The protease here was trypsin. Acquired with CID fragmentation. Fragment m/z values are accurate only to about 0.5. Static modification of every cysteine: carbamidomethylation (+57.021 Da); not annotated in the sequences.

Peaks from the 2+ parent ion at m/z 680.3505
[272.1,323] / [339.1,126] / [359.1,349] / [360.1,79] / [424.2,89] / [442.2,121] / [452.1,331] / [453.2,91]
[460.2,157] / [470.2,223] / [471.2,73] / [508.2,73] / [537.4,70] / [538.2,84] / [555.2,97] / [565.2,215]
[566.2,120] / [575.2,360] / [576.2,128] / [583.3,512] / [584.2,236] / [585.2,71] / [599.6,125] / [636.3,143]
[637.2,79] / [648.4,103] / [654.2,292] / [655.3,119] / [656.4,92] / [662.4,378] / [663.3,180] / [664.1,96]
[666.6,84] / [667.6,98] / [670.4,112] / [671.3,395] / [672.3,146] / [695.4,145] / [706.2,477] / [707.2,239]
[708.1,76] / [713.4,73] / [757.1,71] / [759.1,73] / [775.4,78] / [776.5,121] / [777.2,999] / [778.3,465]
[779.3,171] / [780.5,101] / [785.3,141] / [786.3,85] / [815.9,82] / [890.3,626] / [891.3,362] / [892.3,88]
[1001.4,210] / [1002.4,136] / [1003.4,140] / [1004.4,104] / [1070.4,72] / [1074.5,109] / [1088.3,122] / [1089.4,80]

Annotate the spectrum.
* 272.1 = y2
* 359.1 = y3
* 460.2 = y4
* 575.2 = y5
* 706.2 = y6
* 777.2 = y7
* 890.3 = y8
* 1003.4 = y9
* 1074.5 = y10
* 470.2 = b5
* 583.3 = b6
* 654.2 = b7
* 785.3 = b8
* 1001.4 = b10
* 1088.3 = b11
* 339.1 = b4-H2O
* 452.1 = b5-H2O
* 565.2 = b6-H2O
* 636.3 = b7-H2O
* 1070.4 = b11-H2O
* 442.2 = a5
* 671.3 = precursor-H2O++
* 360.1 = y3 iso1
* 453.2 = b5-H2O iso1
* 471.2 = b5 iso1
* 576.2 = y5 iso1
* 584.2 = b6 iso1
* 637.2 = b7-H2O iso1
* 655.3 = b7 iso1
* 707.2 = y6 iso1
* 778.3 = y7 iso1
* 786.3 = b8 iso1
* 891.3 = y8 iso1
* 1002.4 = b10 iso1
* 1004.4 = y9 iso1
* 1089.4 = b11 iso1

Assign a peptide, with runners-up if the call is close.
#1 EGVALIAMDTSPR | 99%